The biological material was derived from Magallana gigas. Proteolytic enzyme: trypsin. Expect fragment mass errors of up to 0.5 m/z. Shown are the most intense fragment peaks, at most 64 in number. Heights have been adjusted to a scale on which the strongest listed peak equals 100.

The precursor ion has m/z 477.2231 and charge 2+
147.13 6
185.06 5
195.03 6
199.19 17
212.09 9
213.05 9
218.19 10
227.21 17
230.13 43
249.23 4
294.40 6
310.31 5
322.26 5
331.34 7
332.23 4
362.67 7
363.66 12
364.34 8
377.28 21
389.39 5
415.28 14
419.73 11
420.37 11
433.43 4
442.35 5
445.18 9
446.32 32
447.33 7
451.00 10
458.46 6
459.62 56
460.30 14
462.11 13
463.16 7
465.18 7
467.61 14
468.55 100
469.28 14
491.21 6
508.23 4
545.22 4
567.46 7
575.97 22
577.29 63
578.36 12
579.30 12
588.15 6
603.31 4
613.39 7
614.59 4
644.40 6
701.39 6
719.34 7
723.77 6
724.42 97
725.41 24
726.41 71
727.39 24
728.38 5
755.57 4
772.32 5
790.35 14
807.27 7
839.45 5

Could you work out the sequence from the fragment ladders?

Precursor neutral mass is 952.432 Da (m/z 477.2231, charge state 2+).

The y-ion series, read from the C-terminus, with a start of 19.018 (water plus a proton):
y1 147.13: +128.11 = K/Q
y2 218.19: +71.06 = A
y3 331.34: +113.15 = L/I
y4 446.32: +114.98 = D
y5 577.29: +130.97 = M
y6 724.42: +147.13 = F
Remaining mass between the last y ion and MH+: 229.02 = a gap (could be D + N, or K/Q + T, in either order)

In the b series, reading runs from the N-terminus and begins at a proton (1.007):
b2 230.13: +229.12 = a gap (could be D + N, or K/Q + T, in either order)
b3 377.28: +147.15 = F
b4 508.23: +130.95 = M

From these steps alone: {229.12}FMDLA(K/Q). L is written for L/I.

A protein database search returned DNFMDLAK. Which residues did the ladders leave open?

- DN: calculated 229.070, observed 229.12
Peptide mass: 952.432 Da (calculated).

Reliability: 99%
Fragment annotation:
  147.13 y1
  212.09 b2-H2O
  218.19 y2
  230.13 b2
  331.34 y3
  377.28 b3
  419.73 y7(2+)
  446.32 y4
  447.33 y4 M+1
  468.55 prec-H2O(2+)
  491.21 b4-NH3
  508.23 b4
  577.29 y5
  578.36 y5 M+1
  719.34 b6-NH3
  724.42 y6
  725.41 y6 M+1
  790.35 b7-NH3